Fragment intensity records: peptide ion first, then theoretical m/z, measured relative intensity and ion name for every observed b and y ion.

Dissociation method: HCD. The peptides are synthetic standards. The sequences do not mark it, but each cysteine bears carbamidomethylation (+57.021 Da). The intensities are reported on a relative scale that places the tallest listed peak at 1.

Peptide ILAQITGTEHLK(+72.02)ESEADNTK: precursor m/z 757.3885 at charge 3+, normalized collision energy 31
147.113(0.248) (y1+)|227.175(0.969) (b2+)|248.160(0.204) (y2+)|298.213(0.271) (b3+)|339.159(0.048) (y6++)
362.203(0.294) (y3+)|426.271(0.350) (b4+)|447.196(0.007) (y8++)|477.230(0.096) (y4+)|539.355(0.029) (b5+)
547.254(0.016) (y9++)|548.267(0.157) (y5+)|603.796(0.022) (y10++)|672.326(0.221) (y11++)|677.310(0.114) (y6+)
689.390(0.017) (b12++)|736.847(0.052) (y12++)|764.342(0.205) (y7+)|787.371(0.028) (y13++)|815.881(0.330) (y14++)
866.405(1.000) (y15++)|893.385(0.147) (y8+)|922.947(0.561) (y16++)|986.977(0.191) (y17++)|1022.495(0.670) (y18++)
1093.501(0.175) (y9+)|1206.585(0.112) (y10+)|1343.644(0.070) (y11+)|1472.686(0.043) (y12+)|1573.734(0.007) (y13+)
1630.755(0.079) (y14+)|1731.803(0.040) (y15+)|1844.887(0.012) (y16+)

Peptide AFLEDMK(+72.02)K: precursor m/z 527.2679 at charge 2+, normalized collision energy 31
147.113(0.167) (y1+)|219.113(0.912) (b2+)|332.197(0.086) (b3+)|347.229(0.382) (y2+)|418.215(0.145) (y6++)
454.215(0.003) (b7++)|478.269(0.252) (y3+)|491.749(0.006) (y7++)|593.296(0.474) (y4+)|707.307(0.009) (b6+)
722.339(0.833) (y5+)|835.423(1.000) (y6+)|982.491(0.037) (y7+)

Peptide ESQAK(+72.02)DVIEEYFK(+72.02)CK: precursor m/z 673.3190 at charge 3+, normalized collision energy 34
147.113(0.976) (y1+)|345.140(0.335) (b3+)|731.321(1.000) (b6+)|830.389(0.924) (b7+)|943.473(0.272) (b8+)

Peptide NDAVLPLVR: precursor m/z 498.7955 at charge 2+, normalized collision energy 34
175.119(0.246) (y1+)|230.077(0.742) (b2+)|242.666(0.053) (y4++)|274.187(0.037) (y2+)|301.114(0.701) (b3+)
387.271(0.029) (y3+)|400.183(0.096) (b4+)|484.324(0.932) (y4+)|597.408(1.000) (y5+)|696.477(0.698) (y6+)
767.514(0.607) (y7+)|882.541(0.089) (y8+)

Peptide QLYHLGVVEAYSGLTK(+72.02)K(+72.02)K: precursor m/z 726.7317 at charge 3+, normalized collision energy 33
147.113(0.188) (y1+)|242.150(0.064) (b2+)|324.700(0.033) (y4++)|328.182(0.108) (b5++)|347.229(0.454) (y2+)
356.692(0.030) (b6++)|381.242(0.048) (y5++)|405.213(0.031) (b3+)|406.227(0.075) (b7++)|453.269(0.041) (y7++)
455.761(0.068) (b8++)|520.282(0.188) (b9++)|542.272(0.044) (b4+)|547.345(0.332) (y3+)|555.801(0.054) (b10++)
637.332(0.024) (b11++)|648.393(0.572) (y4+)|655.356(0.096) (b5+)|709.359(0.017) (b13++)|712.378(0.135) (b6+)
761.477(0.204) (y5+)|811.446(0.403) (b7+)|818.498(0.652) (y6+)|905.530(1.000) (y7+)|910.515(0.225) (b8+)
1039.557(0.203) (b9+)|1068.594(0.368) (y8+)|1110.594(0.349) (b10+)|1139.631(0.167) (y9+)|1268.673(0.088) (y10+)
1273.658(0.044) (b11+)

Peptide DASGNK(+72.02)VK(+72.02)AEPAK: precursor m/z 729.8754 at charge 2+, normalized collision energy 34
147.113(0.155) (y1+)|187.071(0.249) (b2+)|218.150(0.112) (y2+)|274.103(0.061) (b3+)|315.203(1.000) (y3+)
331.125(0.019) (b4+)|444.245(0.162) (y4+)|445.168(0.070) (b5+)|507.795(0.062) (y8++)|515.282(0.355) (y5+)
564.817(0.030) (y9++)|636.843(0.016) (y11++)|645.284(0.149) (b6+)|715.398(0.751) (y6+)|744.352(0.039) (b7+)
814.467(0.564) (y7+)|944.468(0.016) (b8+)|1014.583(0.241) (y8+)|1128.626(0.088) (y9+)|1185.647(0.185) (y10+)
1272.679(0.107) (y11+)

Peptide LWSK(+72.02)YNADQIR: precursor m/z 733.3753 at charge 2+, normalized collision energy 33
175.119(0.126) (y1+)|288.203(0.034) (y2+)|300.171(0.195) (b2+)|387.203(0.041) (b3+)|416.262(0.188) (y3+)
531.289(0.080) (y4+)|540.278(0.028) (y8++)|602.326(0.113) (y5+)|716.369(0.289) (y6+)|879.432(0.597) (y7+)
1079.548(0.196) (y8+)|1166.580(1.000) (y9+)|1352.659(0.041) (y10+)

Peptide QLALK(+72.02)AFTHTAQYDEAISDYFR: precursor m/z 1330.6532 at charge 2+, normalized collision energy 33
175.119(0.750) (y1+)|242.150(0.585) (b2+)|313.187(0.734) (b3+)|485.251(1.000) (y3+)|1000.473(0.392) (y8+)

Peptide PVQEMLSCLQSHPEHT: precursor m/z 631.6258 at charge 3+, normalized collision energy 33
197.128(0.602) (b2+)|257.124(0.543) (y2+)|325.187(0.342) (b3+)|386.167(0.112) (y3+)|454.230(0.354) (b4+)
483.220(1.000) (y4+)|585.270(0.297) (b5+)|598.262(0.424) (y10++)|620.279(0.202) (y5+)|654.804(0.136) (y11++)
698.354(0.138) (b6+)|707.311(0.461) (y6+)|835.369(0.317) (y7+)|948.453(0.367) (y8+)|1108.484(0.296) (y9+)
1195.516(0.550) (y10+)|1308.600(0.138) (y11+)|1439.641(0.120) (y12+)|1568.683(0.136) (y13+)